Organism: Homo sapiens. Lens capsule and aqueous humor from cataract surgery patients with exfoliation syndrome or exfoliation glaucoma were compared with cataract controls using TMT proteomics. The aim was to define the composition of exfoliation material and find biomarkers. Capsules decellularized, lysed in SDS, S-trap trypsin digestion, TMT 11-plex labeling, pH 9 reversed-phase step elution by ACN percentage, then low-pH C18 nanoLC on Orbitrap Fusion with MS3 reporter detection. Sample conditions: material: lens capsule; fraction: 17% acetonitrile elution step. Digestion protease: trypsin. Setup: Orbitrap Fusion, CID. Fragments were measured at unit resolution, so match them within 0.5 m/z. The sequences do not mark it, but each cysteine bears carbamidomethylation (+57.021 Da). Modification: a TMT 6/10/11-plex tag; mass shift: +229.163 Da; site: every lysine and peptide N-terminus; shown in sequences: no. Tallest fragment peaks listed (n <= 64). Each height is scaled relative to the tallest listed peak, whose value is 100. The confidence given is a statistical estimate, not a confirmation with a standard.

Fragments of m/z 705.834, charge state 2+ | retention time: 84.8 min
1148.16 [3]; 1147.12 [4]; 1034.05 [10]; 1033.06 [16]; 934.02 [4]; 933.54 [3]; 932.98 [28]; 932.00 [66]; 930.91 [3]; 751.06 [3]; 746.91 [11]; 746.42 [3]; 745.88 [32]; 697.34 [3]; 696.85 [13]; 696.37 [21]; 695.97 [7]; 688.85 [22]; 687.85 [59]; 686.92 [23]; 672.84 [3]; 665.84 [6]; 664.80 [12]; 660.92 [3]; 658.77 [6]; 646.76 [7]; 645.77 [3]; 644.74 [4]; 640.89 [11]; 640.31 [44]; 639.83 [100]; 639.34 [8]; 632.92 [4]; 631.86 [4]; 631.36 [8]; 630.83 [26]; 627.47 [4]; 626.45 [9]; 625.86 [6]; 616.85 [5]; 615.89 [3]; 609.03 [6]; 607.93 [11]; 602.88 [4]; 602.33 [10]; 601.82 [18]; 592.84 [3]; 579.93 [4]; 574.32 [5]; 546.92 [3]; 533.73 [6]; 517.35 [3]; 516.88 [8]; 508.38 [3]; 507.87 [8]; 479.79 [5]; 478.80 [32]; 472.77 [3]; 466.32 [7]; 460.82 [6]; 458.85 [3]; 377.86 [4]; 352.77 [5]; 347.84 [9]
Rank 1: NECLWTDML - 0.95
Mods: only the fixed ones | Chemical formula: C58[13C]4H96N13[15N]O19S2 | Explained intensity: 32% | Backbone bonds with an ion: 5 of 8 | Measured neutral mass: 1409.653 Da | Specificity: one end was not made by the enzyme | Stretches of unproven order: N1-E2, D7-L9
Assigned peaks: {"932.00": "b5", "478.80": "y4", "745.88": "b4", "932.98": "b5 isotope", "696.37": "p-H2O++", "1033.06": "b6", "664.80": "y5", "1034.05": "b6 isotope", "460.82": "y4-H2O", "665.84": "y5 isotope", "479.79": "y4 isotope", "377.86": "y3", "632.92": "b3", "472.77": "b2", "615.89": "b3-NH3"}